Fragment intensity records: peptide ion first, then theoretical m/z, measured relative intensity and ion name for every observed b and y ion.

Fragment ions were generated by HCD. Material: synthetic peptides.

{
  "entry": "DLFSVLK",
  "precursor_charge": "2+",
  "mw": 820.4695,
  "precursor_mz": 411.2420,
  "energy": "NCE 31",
  "moz": [147.113, 229.118, 260.197, 359.265, 446.297, 593.366],
  "ab": [213, 213, 426, 128, 362, 1000],
  "assignment": ["y1", "b2", "y2", "y3", "y4", "y5"]
}

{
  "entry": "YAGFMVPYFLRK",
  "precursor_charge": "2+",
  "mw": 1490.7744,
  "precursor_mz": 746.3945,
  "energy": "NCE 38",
  "moz": [147.113, 235.108, 292.129, 303.214, 416.298, 439.198, 563.366, 570.238, 726.430, 823.482, 922.551, 1053.591, 1200.660, 1257.681, 1328.718],
  "ab": [10, 330, 360, 30, 30, 70, 50, 20, 50, 1000, 220, 200, 50, 140, 40],
  "assignment": ["y1", "b2", "b3", "y2", "y3", "b4", "y4", "b5", "y5", "y6", "y7", "y8", "y9", "y10", "y11"]
}

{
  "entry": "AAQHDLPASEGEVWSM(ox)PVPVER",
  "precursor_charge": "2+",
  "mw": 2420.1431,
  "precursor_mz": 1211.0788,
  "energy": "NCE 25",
  "moz": [175.119, 304.162, 408.199, 500.283, 523.226, 636.310, 696.404, 804.400, 843.439, 891.432, 930.471, 1020.474, 1076.012, 1077.496, 1116.551, 1140.042, 1175.560, 1206.539, 1215.619, 1305.607, 1401.683, 1491.686, 1530.726, 1578.718, 1617.758, 1725.754, 1785.848, 1898.932, 1921.875],
  "ab": [143, 41, 143, 408, 428, 1000, 224, 102, 61, 41, 102, 122, 143, 20, 143, 61, 20, 82, 61, 122, 102, 61, 41, 20, 61, 61, 469, 82, 102],
  "assignment": ["y1", "y2", "b4", "y4", "b5", "b6", "y6", "b8", "y7", "b9", "y8", "b10", "y19++", "b11", "y9", "y20++", "y21++", "b12", "y10", "b13", "y12", "b14", "y13", "b15", "y14", "b16", "y16", "y17", "b18"]
}

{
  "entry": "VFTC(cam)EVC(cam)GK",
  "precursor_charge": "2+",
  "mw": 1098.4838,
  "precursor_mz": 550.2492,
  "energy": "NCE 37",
  "moz": [147.113, 204.134, 247.144, 348.192, 364.165, 376.657, 427.181, 463.233, 592.276, 637.265, 752.307, 853.354, 1000.423],
  "ab": [100, 210, 250, 20, 1000, 70, 30, 420, 320, 20, 380, 550, 110],
  "assignment": ["y1", "y2", "b2", "b3", "y3", "y6++", "y7++", "y4", "y5", "b5", "y6", "y7", "y8"]
}

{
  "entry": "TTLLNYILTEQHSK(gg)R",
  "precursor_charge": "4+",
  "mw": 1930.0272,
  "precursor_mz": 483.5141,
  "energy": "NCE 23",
  "moz": [203.103, 316.187, 371.532, 409.226, 429.271, 449.728, 500.252, 504.289, 543.314, 556.794, 576.985, 613.336, 641.348, 694.868, 706.377, 751.889, 819.461],
  "ab": [20, 10, 30, 10, 10, 30, 250, 20, 70, 1000, 20, 130, 10, 30, 170, 30, 20],
  "assignment": ["b2", "b3", "y8+++", "y9+++", "b4", "y6++", "y7++", "y3", "b5", "y8++", "y13+++", "y9++", "y4", "y10++", "b6", "y11++", "b7"]
}

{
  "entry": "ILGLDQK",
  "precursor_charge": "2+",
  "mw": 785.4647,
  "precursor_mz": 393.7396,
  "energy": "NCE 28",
  "moz": [147.113, 227.175, 275.171, 284.197, 337.198, 390.198, 503.282, 560.304, 673.388],
  "ab": [20, 220, 200, 30, 40, 100, 30, 1000, 380],
  "assignment": ["y1", "b2", "y2", "b3", "y6++", "y3", "y4", "y5", "y6"]
}

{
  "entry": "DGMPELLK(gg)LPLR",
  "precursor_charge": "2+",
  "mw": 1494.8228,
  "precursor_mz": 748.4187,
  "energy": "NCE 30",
  "moz": [173.056, 175.119, 304.096, 385.256, 483.827, 498.340, 530.192, 596.874, 643.276, 662.394, 740.478, 756.360, 853.562, 966.646, 998.498, 1095.688, 1111.582, 1192.741],
  "ab": [10, 30, 40, 170, 20, 130, 20, 1000, 50, 40, 220, 20, 210, 160, 20, 70, 20, 320],
  "assignment": ["b2", "y1", "b3", "y3", "y7++", "y4", "b5", "y9++", "b6", "y10++", "y5", "b7", "y6", "y7", "b8", "y8", "b9", "y9"]
}

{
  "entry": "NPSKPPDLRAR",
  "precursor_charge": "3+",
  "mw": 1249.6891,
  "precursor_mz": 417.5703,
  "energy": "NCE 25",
  "moz": [212.103, 258.174, 299.135, 364.214, 412.741, 427.230, 476.788, 520.304, 568.830, 736.362],
  "ab": [40, 1000, 20, 20, 570, 50, 90, 170, 60, 100],
  "assignment": ["b2", "y4++", "b3", "y6++", "y7++", "b4", "y8++", "y9++", "y10++", "b7"]
}